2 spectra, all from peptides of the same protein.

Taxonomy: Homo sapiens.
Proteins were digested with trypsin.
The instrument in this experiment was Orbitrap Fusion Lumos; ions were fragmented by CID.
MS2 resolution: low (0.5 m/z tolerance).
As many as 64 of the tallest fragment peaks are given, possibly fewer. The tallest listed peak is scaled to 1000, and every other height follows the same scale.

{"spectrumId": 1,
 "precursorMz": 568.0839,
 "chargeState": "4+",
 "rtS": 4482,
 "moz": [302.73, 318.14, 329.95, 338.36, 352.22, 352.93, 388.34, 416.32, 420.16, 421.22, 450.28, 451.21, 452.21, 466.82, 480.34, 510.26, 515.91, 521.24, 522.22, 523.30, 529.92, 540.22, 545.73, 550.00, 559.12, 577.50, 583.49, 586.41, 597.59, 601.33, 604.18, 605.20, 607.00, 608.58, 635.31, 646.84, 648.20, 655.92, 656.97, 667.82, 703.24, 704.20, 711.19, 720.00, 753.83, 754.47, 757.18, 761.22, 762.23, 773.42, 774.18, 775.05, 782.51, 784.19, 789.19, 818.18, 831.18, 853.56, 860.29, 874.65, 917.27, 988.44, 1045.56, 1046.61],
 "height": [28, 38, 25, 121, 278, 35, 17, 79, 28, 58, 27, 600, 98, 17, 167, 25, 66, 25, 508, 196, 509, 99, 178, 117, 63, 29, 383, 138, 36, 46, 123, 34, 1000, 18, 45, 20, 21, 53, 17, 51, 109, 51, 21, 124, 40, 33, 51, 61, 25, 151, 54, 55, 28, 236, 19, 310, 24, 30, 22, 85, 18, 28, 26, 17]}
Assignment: (+304.21)-GQNVQQVIYATGALAK(+304.21) (99%)
Peak identities: y1 (451.21), y2 (522.22), y3 (635.31), y8++ (550.00), y10++ (655.92), y11++ (720.00), y12++ (784.19), b3 (604.18), b4++ (352.22), b6++ (480.34), b7++ (529.92), b8++ (586.41), b9++ (667.82), b11++ (753.83), b13++ (818.18), b14++ (874.65), b12-H2O++ (773.42), b4 or b10++ (703.24), y1 isotope (452.21), y2 isotope (523.30), b3 isotope (605.20)

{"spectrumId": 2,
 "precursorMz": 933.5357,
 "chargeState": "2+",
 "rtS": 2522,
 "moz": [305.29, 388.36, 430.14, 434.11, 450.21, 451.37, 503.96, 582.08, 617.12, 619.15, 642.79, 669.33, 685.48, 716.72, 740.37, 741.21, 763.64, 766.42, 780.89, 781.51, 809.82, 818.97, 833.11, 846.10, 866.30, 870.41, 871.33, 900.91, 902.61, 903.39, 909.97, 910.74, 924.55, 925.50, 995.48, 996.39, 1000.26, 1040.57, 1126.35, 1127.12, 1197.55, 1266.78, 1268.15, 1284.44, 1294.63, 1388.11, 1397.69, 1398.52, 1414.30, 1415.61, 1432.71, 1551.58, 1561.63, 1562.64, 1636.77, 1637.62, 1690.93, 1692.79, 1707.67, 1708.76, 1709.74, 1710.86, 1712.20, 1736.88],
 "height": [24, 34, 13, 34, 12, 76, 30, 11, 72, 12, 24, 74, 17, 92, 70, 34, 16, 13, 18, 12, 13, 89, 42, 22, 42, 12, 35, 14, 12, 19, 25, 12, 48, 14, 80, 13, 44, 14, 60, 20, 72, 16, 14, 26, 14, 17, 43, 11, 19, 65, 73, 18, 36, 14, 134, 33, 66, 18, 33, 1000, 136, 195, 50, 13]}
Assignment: (+304.21)-EK(+304.21)EMASMK(+304.21) (99%)
Peak identities: y1 (451.37), y3 (669.33), y4 (740.37), y5 (871.33), y6 (1000.26), y7 (1432.71), y7++ (716.72), b2 (866.30), b3 (995.48), b4 (1126.35), b5 (1197.55), b6 (1284.44), b6++ (642.79), b7-H2O (1397.69), prec-H2O++ (924.55), y4 isotope (741.21), b3 isotope (996.39)

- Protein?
  Myosin-7 (MYH7, P12883).